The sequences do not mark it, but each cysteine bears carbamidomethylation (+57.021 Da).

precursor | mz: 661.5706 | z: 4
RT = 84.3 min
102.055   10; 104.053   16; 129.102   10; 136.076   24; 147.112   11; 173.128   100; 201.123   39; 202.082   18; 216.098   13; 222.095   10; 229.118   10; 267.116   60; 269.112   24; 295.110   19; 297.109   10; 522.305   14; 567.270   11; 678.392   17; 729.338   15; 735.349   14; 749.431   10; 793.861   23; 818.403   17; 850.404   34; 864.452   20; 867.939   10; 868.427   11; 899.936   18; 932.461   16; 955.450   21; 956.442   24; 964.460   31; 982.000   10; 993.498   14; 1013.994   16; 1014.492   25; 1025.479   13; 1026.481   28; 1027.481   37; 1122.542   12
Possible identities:
1) SISNSQVEVLENCGHSVVM[+15.9949]ERPR | 90%
Precursor mass error: -0.3 ppm; Bond coverage: 7 of 22; Precursor neutral mass: 2642.253 Da
Explained peaks:
729.338: y12(2+)
793.861: y13(2+) +E
850.404: y14(2+) +L
567.270: y14(3+)
899.936: y15(2+) +V
964.460: y16(2+) +E
1013.994: y17(2+) +V
201.123: b2 +SI
818.403: y14-CH4SO(2+)
867.939: y15-CH4SO(2+)
932.461: y16-CH4SO(2+)
955.450: y16-H2O(2+)
173.128: a2
102.055: imm E
104.053: imm M
1014.492: y17(2+)+i

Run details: The sample material stems from Mus musculus. Recorded for this sample: genotype: wild type; material: forebrain; extract: integral membrane fraction (carbonate-extracted); time: adult. Digest: trypsin.